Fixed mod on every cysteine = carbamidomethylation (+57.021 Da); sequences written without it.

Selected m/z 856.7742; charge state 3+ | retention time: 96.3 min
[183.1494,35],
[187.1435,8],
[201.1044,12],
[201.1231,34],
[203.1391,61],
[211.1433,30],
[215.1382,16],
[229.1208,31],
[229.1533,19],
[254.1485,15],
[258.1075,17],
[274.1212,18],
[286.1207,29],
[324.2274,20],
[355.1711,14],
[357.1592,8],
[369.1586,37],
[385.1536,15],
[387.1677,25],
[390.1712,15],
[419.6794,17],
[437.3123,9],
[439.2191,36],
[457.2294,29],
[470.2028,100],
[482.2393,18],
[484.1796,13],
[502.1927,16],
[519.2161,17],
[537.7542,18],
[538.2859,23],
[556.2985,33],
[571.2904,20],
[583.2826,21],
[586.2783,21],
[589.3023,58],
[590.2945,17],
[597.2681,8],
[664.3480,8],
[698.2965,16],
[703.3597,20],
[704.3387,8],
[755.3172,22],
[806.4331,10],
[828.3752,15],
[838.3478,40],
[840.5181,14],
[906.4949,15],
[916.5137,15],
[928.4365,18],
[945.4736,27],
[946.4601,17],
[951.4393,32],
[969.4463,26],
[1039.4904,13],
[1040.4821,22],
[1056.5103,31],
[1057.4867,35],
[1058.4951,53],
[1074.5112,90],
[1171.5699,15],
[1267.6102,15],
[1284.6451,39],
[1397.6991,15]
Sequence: EVLDVFNQEPIILPAWDPMGTLA
Reliability: 99%
Other candidates: n/a
Chemical formula: C119H182N26O35S
Theoretical neutral mass: 2567.2982 Da
Share of listed intensity explained: 64%
Bonds covered: 12 of 22
Species: Psylliodes chrysocephalus
Cleavage: one end was not made by the enzyme
Peak assignments:
203.14 → y2
589.30 → y6
704.34 → y7
1058.50 → y10
229.12 → b2
457.23 → b4
556.30 → b5
703.36 → b6
945.47 → b8
1074.51 → b9
1171.57 → b10
1284.65 → b11
571.29 → y6-H2O
1040.48 → y10-H2O
439.22 → b4-H2O
538.29 → b5-H2O
928.44 → b8-NH3
1056.51 → b9-H2O
1057.49 → b9-NH3
1267.61 → b11-NH3
201.12 → a2
183.15 → internal PI-CO
187.14 → internal TL-CO
211.14 → internal PI
215.14 → internal TL
258.11 → internal QE
286.12 → internal PMG
324.23 → internal PII
387.17 → internal PMGT
437.31 → internal PIIL
470.20 → internal PAWD
698.30 → internal PAWDPM

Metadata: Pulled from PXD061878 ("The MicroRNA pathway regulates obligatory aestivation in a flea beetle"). The biological source of the sample is Psylliodes chrysocephalus. Sample conditions: material: whole body, adult females (pool of 4). Digestion was done with trypsin. Setup: Q Exactive, HCD.